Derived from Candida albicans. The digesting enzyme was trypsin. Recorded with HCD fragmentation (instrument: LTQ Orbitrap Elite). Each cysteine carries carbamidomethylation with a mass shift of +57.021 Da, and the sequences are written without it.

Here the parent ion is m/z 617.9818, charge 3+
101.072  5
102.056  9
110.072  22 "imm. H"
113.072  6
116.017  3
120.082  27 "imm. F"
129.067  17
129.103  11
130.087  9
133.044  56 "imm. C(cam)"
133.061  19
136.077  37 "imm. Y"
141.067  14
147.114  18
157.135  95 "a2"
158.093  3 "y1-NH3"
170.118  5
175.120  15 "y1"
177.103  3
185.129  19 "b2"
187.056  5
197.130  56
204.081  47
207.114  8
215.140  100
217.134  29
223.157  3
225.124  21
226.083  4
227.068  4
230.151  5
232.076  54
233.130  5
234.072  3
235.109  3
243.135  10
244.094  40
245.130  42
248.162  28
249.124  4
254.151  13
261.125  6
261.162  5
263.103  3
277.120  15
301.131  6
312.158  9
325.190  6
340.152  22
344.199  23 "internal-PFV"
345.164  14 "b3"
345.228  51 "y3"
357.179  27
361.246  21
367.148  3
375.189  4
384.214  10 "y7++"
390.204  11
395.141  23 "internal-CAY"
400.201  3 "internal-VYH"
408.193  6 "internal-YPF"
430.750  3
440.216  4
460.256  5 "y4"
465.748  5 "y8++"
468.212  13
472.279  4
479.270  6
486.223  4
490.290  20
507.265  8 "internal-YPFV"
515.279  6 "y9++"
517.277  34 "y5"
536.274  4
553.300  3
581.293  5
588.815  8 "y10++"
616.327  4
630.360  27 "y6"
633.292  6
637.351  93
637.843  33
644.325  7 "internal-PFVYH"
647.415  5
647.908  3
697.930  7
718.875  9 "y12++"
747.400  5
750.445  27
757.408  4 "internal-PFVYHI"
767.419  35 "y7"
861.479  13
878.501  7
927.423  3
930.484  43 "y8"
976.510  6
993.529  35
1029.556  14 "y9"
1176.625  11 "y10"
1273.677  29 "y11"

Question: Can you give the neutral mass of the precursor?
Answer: Applying (m/z − 1.00728) × 3 yields 1850.924 Da.

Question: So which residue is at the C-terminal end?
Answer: The residue is arginine (R).

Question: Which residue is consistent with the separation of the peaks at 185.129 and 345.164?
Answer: The spacing comes out at 160.035. That corresponds to cysteine (C) with carbamidomethylation, residue mass 160.031.

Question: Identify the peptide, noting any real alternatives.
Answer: AICAYPFVYHIGN[Deamidated]GIR (0.99)